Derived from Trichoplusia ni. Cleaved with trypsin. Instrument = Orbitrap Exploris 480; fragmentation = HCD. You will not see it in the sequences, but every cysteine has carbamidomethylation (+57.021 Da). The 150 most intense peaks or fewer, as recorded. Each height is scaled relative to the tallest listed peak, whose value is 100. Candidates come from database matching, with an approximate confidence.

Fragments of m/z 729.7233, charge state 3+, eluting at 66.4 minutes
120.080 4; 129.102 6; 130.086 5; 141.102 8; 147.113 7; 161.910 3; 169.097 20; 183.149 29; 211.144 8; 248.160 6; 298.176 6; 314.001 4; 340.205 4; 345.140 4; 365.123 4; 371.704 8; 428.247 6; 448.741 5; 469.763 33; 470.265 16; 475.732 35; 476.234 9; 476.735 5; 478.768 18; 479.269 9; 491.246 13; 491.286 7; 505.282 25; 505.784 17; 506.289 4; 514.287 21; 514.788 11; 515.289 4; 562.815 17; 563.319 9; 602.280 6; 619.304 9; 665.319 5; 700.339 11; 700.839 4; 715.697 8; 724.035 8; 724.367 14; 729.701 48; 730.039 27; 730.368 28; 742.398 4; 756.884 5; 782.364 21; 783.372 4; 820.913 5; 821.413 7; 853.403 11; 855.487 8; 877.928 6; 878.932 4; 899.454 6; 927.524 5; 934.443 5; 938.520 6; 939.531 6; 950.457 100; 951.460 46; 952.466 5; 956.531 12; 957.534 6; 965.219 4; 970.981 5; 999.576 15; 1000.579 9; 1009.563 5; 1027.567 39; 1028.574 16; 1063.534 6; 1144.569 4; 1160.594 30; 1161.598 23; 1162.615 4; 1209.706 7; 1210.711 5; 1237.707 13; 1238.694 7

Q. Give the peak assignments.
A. 147.113 -> y1, 491.246 -> y5, 619.304 -> y6, 782.364 -> y7, 853.403 -> y8, 950.457 -> y9, 475.732 -> y9^2, 1063.534 -> y10, 1160.594 -> y11, 742.398 -> b6, 371.704 -> b6^2, 855.487 -> b7, 428.247 -> b7^2, 956.531 -> b8, 478.768 -> b8^2, 1027.567 -> b9, 514.287 -> b9^2, 562.815 -> b10^2, 1237.707 -> b11, 129.102 -> y1-H2O, 130.086 -> y1-NH3, 602.280 -> y6-NH3, 938.520 -> b8-H2O, 469.763 -> b8-H2O^2, 1009.563 -> b9-H2O, 505.282 -> b9-H2O^2, 999.576 -> a9, 1209.706 -> a11, 141.102 -> AP-CO internal, 169.097 -> AP internal, 183.149 -> PL-CO internal, 211.144 -> PL internal, 345.140 -> GGTE internal, 120.080 -> F immonium, 470.265 -> b8-H2O^2 isotope, 476.234 -> y9^2 isotope, 476.735 -> y9^2 2nd isotope, 479.269 -> b8^2 isotope, 505.784 -> b9-H2O^2 isotope, 506.289 -> b9-H2O^2 2nd isotope, 514.788 -> b9^2 isotope, 515.289 -> b9^2 2nd isotope, 563.319 -> b10^2 isotope, 783.372 -> y7 isotope, 939.531 -> b8-H2O isotope, 951.460 -> y9 isotope, 952.466 -> y9 2nd isotope, 957.534 -> b8 isotope, 1000.579 -> a9 isotope, 1028.574 -> b9 isotope, 1161.598 -> y11 isotope, 1210.711 -> a11 isotope

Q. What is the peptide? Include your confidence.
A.
  FHRSITLTAPLPAYQGGTEK, near certain, 99%

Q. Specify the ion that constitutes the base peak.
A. Identity of m/z 950.457: y9 - the last 9 residues (PAYQGGTEK), charge 1+.

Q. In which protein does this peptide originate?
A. Ankyrin-1-like isoform X1 (LOC113497879, A0A7E5VYS0), residues 1143 to 1162.